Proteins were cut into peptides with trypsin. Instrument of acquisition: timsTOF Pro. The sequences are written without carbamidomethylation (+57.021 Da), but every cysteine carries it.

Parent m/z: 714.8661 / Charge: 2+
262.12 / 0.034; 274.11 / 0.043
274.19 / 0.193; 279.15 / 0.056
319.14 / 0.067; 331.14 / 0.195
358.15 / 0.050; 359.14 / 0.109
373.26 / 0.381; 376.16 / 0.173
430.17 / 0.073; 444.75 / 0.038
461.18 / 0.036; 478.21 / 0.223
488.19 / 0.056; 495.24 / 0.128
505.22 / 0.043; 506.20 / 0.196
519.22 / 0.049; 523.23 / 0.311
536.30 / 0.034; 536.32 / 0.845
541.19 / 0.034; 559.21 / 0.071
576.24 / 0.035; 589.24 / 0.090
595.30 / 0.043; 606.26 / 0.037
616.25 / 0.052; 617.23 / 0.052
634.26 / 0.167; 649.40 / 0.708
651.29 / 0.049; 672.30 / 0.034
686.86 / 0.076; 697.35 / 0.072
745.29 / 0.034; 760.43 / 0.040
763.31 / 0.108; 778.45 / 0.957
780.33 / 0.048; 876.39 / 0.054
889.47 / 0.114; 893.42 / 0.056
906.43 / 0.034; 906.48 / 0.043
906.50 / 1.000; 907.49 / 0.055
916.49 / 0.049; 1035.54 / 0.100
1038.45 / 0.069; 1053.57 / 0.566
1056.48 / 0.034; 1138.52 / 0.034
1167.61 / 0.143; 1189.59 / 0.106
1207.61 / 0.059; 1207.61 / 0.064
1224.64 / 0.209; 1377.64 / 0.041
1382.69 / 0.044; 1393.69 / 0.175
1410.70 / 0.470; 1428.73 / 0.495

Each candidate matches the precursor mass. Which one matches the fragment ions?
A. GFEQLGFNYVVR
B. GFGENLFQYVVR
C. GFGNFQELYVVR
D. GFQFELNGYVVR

Which one? C, GFGNFQELYVVR. Matched fragment ions of the b and y series: 6 for A, 8 for B, 16 for C and 6 for D.

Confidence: 0.99
Assigned peaks: 262.12 b3, 274.19 y2, 319.14 int FGN, 358.15 b4-H2O, 359.14 b4-NH3, 373.26 y3, 376.16 b4, 444.75 y7-H2O++, 495.24 a5, 505.22 b5-H2O, 506.20 b5-NH3, 519.22 int NFQE, 523.23 b5, 536.32 y4, 634.26 b6-NH3, 649.40 y5, 651.29 b6, 763.31 b7-NH3, 778.45 y6, 780.33 b7, 876.39 b8-NH3, 889.47 y7-NH3, 893.42 b8, 906.50 y7, 1053.57 y8, 1056.48 b9, 1138.52 b10-NH3, 1167.61 y9, 1207.61 y10-NH3, 1224.64 y10, 1428.73 precursor